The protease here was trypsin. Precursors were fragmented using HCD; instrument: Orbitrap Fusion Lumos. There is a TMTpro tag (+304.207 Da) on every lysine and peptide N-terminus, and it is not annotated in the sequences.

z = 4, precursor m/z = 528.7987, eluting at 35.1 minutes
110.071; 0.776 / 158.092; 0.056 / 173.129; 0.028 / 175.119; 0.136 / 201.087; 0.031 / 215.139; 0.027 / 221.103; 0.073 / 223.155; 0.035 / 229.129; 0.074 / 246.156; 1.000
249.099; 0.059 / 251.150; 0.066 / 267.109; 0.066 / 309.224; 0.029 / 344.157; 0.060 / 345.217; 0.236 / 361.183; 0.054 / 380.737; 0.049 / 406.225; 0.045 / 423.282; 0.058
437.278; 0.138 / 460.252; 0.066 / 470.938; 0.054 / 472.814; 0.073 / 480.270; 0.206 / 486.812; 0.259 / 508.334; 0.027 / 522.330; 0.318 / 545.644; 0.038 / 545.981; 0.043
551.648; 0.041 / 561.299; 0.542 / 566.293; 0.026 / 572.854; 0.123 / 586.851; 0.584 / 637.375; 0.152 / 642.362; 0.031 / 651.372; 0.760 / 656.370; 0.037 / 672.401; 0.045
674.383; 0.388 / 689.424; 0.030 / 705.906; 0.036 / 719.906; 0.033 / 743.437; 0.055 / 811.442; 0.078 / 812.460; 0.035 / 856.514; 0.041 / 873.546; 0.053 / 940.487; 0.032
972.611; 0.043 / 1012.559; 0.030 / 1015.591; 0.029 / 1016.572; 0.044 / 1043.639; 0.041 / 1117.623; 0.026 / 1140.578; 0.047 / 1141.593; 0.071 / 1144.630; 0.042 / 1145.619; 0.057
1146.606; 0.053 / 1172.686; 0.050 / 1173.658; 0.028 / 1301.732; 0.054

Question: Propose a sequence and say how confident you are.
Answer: RLDALVAEEHLTVDAR
Chance of being right: 0.99

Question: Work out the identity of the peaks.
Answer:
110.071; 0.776 Imm-H / 158.092; 0.056 y1-17 / 173.129; 0.028 ? / 175.119; 0.136 y1 / 201.087; 0.031 AE internal / 215.139; 0.027 LT internal / 221.103; 0.073 ? / 223.155; 0.035 HL-28 internal / 229.129; 0.074 y2-17 / 246.156; 1.000 y2
249.099; 0.059 EH-18 internal / 251.150; 0.066 HL internal / 267.109; 0.066 EH internal / 309.224; 0.029 ? / 344.157; 0.060 y3-17 / 345.217; 0.236 b3^2+ / 361.183; 0.054 y3 / 380.737; 0.049 b4^2+ / 406.225; 0.045 y7^2+ / 423.282; 0.058 ?
437.278; 0.138 b5^2+ / 460.252; 0.066 y4 / 470.938; 0.054 ? / 472.814; 0.073 ? / 480.270; 0.206 b10^3+ / 486.812; 0.259 b6^2+ / 508.334; 0.027 ? / 522.330; 0.318 b7^2+ / 545.644; 0.038 ? / 545.981; 0.043 ?
551.648; 0.041 b12^3+ / 561.299; 0.542 y5 / 566.293; 0.026 ? / 572.854; 0.123 ? / 586.851; 0.584 b8^2+ / 637.375; 0.152 ? / 642.362; 0.031 b9-18^2+ / 651.372; 0.760 b9^2+ / 656.370; 0.037 y6-18 / 672.401; 0.045 b3-17
674.383; 0.388 y6 / 689.424; 0.030 b3 / 705.906; 0.036 ? / 719.906; 0.033 b10^2+ / 743.437; 0.055 b4-17 / 811.442; 0.078 y7 / 812.460; 0.035 ? / 856.514; 0.041 b5-17 / 873.546; 0.053 b5 / 940.487; 0.032 y8
972.611; 0.043 b6 / 1012.559; 0.030 ? / 1015.591; 0.029 ? / 1016.572; 0.044 ? / 1043.639; 0.041 ? / 1117.623; 0.026 ? / 1140.578; 0.047 ? / 1141.593; 0.071 ? / 1144.630; 0.042 ? / 1145.619; 0.057 ?
1146.606; 0.053 ? / 1172.686; 0.050 b8 / 1173.658; 0.028 ? / 1301.732; 0.054 b9

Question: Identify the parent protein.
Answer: ADP-sugar pyrophosphatase (NUDT5, Q9UKK9), residues 181 to 196.

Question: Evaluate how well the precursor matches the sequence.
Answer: A theoretical m/z of 528.7988 puts the error at -0.1 ppm.